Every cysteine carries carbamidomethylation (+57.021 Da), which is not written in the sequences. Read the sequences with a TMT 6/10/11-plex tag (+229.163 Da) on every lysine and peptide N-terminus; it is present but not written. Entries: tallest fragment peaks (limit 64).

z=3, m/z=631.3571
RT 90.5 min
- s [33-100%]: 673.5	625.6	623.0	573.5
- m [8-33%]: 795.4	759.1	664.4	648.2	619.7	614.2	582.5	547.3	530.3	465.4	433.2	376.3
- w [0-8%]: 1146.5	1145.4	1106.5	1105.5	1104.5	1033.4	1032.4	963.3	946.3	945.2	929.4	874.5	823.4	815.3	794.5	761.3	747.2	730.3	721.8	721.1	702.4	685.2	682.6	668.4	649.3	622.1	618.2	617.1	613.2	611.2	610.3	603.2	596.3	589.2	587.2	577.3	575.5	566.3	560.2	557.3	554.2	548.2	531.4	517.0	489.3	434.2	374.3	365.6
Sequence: FTYDLYLVTNGK
Match confidence: 99%
Formula: C84[13C]8H140N16[15N]2O24; Precursor mass error: -0.1 ppm
Fragment annotation: 376.3 = y1 | 433.2 = y2 | 547.3 = y3 | 648.2 = y4 | 1032.4 = b6 | 1145.4 = b7 | 573.5 = b7++ | 623.0 = b8++ | 673.5 = b9++ | 759.1 = b11++ | 530.3 = y3-NH3 | 664.4 = b9-H2O++ | 625.6 = prec-H2O+++ | 434.2 = y2 M+1 | 531.4 = y3-NH3 M+1 | 548.2 = y3 M+1 | 649.3 = y4 M+1

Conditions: The sample comes from Mus musculus. Digestion protease: trypsin. Note that fragmentation was by CID. Fragment m/z values are accurate only to about 0.5.